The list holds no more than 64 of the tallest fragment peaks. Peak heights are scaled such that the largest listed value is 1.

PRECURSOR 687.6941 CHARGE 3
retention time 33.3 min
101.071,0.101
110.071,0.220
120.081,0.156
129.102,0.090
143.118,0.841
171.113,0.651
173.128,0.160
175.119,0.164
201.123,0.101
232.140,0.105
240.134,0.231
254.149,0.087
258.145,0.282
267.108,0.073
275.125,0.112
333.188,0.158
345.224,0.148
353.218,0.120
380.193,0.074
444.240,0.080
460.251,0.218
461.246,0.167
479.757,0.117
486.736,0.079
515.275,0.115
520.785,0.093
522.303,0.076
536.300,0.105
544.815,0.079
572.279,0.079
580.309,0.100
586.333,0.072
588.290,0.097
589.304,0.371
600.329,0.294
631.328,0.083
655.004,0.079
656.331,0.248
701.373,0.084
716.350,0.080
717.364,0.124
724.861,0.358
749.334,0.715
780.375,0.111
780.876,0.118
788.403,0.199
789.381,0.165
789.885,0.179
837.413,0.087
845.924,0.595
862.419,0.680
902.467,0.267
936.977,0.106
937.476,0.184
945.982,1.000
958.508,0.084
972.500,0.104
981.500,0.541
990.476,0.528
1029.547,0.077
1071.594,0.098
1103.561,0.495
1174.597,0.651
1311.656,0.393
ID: VASLLEHHALQLC[Carbamidomethyl]QQTGR (confident)
Modified residues: carbamidomethylation on C13
Calculated monoisotopic mass: 2060.0585 Da
Precursor error: +0.9 ppm
Bonds covered: 17 of 17
Source protein: Coiled-coil domain-containing protein 22 (CCDC22, O60826)
Location: 203-220
Species: Homo sapiens
Observed mass: 2060.060 Da
Peak assignments:
101.071,0.101 (immonium Q)
110.071,0.220 (immonium H)
120.081,0.156 (none)
129.102,0.090 (none)
143.118,0.841 (a(2))
171.113,0.651 (b(2))
173.128,0.160 (int SL-CO)
175.119,0.164 (y(1))
201.123,0.101 (int SL)
232.140,0.105 (y(2))
240.134,0.231 (b(3)-H2O)
254.149,0.087 (none)
258.145,0.282 (b(3))
267.108,0.073 (int EH)
275.125,0.112 (int HH)
333.188,0.158 (y(3))
345.224,0.148 (none)
353.218,0.120 (b(4)-H2O)
380.193,0.074 (int LEH)
444.240,0.080 (b(8)++)
460.251,0.218 (none)
461.246,0.167 (y(4))
479.757,0.117 (b(9)++)
486.736,0.079 (y(8)-H2O++)
515.275,0.115 (none)
520.785,0.093 (none)
522.303,0.076 (none)
536.300,0.105 (b(10)++)
544.815,0.079 (none)
572.279,0.079 (y(5)-NH3)
580.309,0.100 (none)
586.333,0.072 (none)
588.290,0.097 (none)
589.304,0.371 (y(5))
600.329,0.294 (b(11)++)
631.328,0.083 (none)
655.004,0.079 (none)
656.331,0.248 (y(11)++)
701.373,0.084 (none)
716.350,0.080 (y(12)-NH3++)
717.364,0.124 (none)
724.861,0.358 (y(12)++)
749.334,0.715 (y(6))
780.375,0.111 (y(13)-H2O++)
780.876,0.118 (y(13)-NH3++)
788.403,0.199 (none)
789.381,0.165 (y(13)++)
789.885,0.179 (y(13)++ iso1)
837.413,0.087 (y(14)-NH3++)
845.924,0.595 (y(14)++)
862.419,0.680 (y(7))
902.467,0.267 (y(15)++)
936.977,0.106 (y(16)-H2O++)
937.476,0.184 (y(16)-NH3++)
945.982,1.000 (y(16)++)
958.508,0.084 (b(9))
972.500,0.104 (y(17)-H2O++)
981.500,0.541 (y(17)++)
990.476,0.528 (y(8))
1029.547,0.077 (none)
1071.594,0.098 (b(10))
1103.561,0.495 (y(9))
1174.597,0.651 (y(10))
1311.656,0.393 (y(11))

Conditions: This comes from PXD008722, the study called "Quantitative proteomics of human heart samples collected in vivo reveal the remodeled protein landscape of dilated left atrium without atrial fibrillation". Organism of origin: Homo sapiens. Conditions of this sample: material: right atrium biopsy; clinical group: mitral valve regurgitation; fraction: 5. Digestion of the proteins employed trypsin. Instrument = Q Exactive; fragmentation = HCD.